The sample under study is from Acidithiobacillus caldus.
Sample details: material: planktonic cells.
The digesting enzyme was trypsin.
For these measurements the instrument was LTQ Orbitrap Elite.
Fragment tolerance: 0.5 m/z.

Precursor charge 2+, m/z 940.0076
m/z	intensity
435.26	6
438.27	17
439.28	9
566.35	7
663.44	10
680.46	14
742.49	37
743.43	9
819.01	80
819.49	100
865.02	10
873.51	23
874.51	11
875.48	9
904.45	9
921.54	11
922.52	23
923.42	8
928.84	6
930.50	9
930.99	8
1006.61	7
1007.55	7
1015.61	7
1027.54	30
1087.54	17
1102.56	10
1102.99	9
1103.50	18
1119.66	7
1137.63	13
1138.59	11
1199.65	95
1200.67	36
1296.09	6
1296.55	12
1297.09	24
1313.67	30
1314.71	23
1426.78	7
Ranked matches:
  EIPLLNPSAAMPTLGAAGR: 99%
Monoisotopic mass: 1878.0033 Da | Explained intensity: 57% | Bonds covered: 8 of 18 | Protein: Peroxiredoxin (BAE27_10175, A0A1E7YLH9) | Location: 103-121 | Organism: Acidithiobacillus caldus
Peaks accounted for:
mz,ion
435.26,b4-18
566.35,b5
663.44,b6-17
680.46,b6
742.49,y8
743.43,y8 M+1
819.01,y17^2
873.51,y9
874.51,y9 M+1
930.99,parent-18^2
1006.61,b10
1015.61,y11
1102.56,y12
1119.66,b11-18
1137.63,b11
1138.59,b11 M+1
1199.65,y13
1200.67,y13 M+1
1313.67,y14
1314.71,y14 M+1
1426.78,y15